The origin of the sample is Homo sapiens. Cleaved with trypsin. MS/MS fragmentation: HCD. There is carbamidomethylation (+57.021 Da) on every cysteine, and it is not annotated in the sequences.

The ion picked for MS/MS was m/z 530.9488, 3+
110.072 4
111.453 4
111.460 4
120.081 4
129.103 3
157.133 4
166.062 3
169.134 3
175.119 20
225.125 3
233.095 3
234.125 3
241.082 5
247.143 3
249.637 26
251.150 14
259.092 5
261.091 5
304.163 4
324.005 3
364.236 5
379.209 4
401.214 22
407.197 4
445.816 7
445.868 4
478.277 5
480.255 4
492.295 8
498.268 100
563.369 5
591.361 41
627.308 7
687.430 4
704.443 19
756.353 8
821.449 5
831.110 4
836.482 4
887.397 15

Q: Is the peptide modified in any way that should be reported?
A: No, none.

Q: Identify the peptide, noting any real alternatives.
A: IHLQVLMEEPPER, 0.99

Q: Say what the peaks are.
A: 110.072 Imm-H, 175.119 y1+, 233.095 ME-CO internal, 241.082 EE-H2O internal, 249.637 y4++, 251.150 b2+, 259.092 EE internal, 261.091 ME internal, 304.163 y2+, 364.236 b3+, 379.209 HLQ internal, 401.214 y3+, 478.277 HLQV internal, 480.255 y4-H2O+, 492.295 b4+, 498.268 y4+, 563.369 a5+, 591.361 b5+, 627.308 y5+, 704.443 b6+, 756.353 y6+, 887.397 y7+

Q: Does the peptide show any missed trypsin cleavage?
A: There are none.

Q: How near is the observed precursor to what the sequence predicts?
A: With a calculated m/z of 530.9485, the error comes to +0.6 ppm.